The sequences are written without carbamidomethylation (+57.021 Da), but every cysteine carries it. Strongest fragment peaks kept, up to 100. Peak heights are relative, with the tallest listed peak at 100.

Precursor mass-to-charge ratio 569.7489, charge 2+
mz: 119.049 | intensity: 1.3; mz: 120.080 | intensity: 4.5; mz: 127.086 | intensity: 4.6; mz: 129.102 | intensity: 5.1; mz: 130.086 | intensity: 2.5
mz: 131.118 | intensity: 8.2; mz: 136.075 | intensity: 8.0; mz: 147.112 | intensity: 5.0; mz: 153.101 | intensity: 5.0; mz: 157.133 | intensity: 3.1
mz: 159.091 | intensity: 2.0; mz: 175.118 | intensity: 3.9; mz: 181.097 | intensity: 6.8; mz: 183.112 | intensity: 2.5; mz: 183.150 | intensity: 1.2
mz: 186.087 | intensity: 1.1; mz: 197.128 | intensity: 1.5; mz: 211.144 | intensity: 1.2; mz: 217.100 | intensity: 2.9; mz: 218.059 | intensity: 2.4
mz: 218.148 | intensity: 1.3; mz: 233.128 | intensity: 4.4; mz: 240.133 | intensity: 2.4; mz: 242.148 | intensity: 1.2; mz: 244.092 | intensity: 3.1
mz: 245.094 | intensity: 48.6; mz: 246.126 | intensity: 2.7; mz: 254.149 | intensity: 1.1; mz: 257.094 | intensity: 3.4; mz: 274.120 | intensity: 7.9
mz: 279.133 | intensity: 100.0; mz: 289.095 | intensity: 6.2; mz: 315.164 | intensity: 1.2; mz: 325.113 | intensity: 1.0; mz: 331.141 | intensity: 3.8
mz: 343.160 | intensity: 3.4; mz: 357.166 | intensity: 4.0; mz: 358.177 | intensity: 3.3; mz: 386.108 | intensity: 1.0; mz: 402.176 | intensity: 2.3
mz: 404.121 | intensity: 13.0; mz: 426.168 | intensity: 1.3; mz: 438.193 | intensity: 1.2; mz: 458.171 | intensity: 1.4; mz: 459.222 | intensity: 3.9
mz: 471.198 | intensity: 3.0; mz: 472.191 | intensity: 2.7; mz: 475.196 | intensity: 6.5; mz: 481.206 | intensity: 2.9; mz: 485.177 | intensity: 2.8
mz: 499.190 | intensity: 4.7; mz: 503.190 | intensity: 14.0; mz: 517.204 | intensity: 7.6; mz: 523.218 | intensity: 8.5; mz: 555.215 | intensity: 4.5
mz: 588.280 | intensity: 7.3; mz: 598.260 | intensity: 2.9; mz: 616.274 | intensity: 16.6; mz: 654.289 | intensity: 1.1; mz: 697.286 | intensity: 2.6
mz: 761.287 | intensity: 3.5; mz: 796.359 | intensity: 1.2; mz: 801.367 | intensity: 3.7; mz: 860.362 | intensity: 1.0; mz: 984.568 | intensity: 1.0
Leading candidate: ICGADVPM(+15.99)PY
Reliability: very strong
Mods: oxidation on M8
Theoretical neutral mass: 1137.4835 Da
Mass error: -0.2 ppm
Intensity explained: 67%
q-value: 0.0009
Protein: Pyruvate dehydrogenase E1 component subunit beta, mitochondrial (pdhB, Q86HX0)
Residues: 320-329
Taxon: Dictyostelium discoideum
Termini: one end was not made by the enzyme
Stretches of unproven order: I1-C2, P9-Y10
Fragment assignments: 279.13 y2 | 245.09 internal PM(+15.99) | 616.27 b6 | 404.12 internal CGAD | 523.22 y4 | 136.08 immonium Y | 274.12 b2 | 517.20 b5 | 588.28 a6 | 289.10 internal CGA | 499.19 b5-H2O | 459.22 y4-CH4SO | 331.14 b3 | 801.37 y8-CH4SO | 343.16 internal GADV | 244.09 internal GAD | 217.10 internal PM(+15.99)-CO | 598.26 b6-H2O | 246.13 a2 | 218.06 internal CG | 402.18 b4 | 197.13 internal VP | 426.17 y3 | 796.36 b8-CH4SO | 860.36 b8

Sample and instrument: Species listed for the study: Dictyostelium discoideum and Salmonella enterica subsp. enterica serovar Typhimurium str. 14028S. Recorded for this sample: fraction: gel slice 7. enzyme=trypsin. Mass spectrometer Q Exactive, fragmentation HCD.